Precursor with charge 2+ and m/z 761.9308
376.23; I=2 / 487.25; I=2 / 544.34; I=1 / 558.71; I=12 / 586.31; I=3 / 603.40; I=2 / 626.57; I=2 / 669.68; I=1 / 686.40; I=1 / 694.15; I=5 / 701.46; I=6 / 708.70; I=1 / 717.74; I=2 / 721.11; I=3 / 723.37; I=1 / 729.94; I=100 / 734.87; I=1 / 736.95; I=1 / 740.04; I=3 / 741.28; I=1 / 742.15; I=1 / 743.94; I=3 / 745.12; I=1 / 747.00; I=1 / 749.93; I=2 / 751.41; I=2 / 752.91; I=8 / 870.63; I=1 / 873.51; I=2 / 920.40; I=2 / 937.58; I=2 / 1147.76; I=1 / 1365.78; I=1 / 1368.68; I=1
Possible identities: {"[TMT6plex]-SK[Acetyl]VGDM[Oxidation]LEK[TMT6plex]": "secure"}
Molecular formula: C60[13C]8H117N13[15N]2O21S
Annotation:
376.23; I=2 "y1" / 487.25; I=2 "unknown" / 544.34; I=1 "unknown" / 558.71; I=12 "unknown" / 586.31; I=3 "b3" / 603.40; I=2 "unknown" / 626.57; I=2 "unknown" / 669.68; I=1 "unknown" / 686.40; I=1 "unknown" / 694.15; I=5 "unknown" / 701.46; I=6 "unknown" / 708.70; I=1 "unknown" / 717.74; I=2 "unknown" / 721.11; I=3 "unknown" / 723.37; I=1 "unknown" / 729.94; I=100 "unknown" / 734.87; I=1 "unknown" / 736.95; I=1 "unknown" / 740.04; I=3 "unknown" / 741.28; I=1 "unknown" / 742.15; I=1 "unknown" / 743.94; I=3 "unknown" / 745.12; I=1 "unknown" / 747.00; I=1 "unknown" / 749.93; I=2 "unknown" / 751.41; I=2 "unknown" / 752.91; I=8 "precursor-18^2+" / 870.63; I=1 "unknown" / 873.51; I=2 "unknown" / 920.40; I=2 "unknown" / 937.58; I=2 "unknown" / 1147.76; I=1 "unknown" / 1365.78; I=1 "unknown" / 1368.68; I=1 "unknown"

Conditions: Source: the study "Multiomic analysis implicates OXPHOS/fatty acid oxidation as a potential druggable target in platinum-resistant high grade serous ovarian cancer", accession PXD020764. The sample was obtained from Homo sapiens. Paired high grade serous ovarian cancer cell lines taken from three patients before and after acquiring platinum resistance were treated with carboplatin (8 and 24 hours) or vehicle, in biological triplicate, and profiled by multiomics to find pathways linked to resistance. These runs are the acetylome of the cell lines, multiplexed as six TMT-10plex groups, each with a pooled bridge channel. The enzyme used for digestion was trypsin. Mass spectrometer Orbitrap Fusion, fragmentation CID. MS2 resolution: low (0.5 m/z tolerance).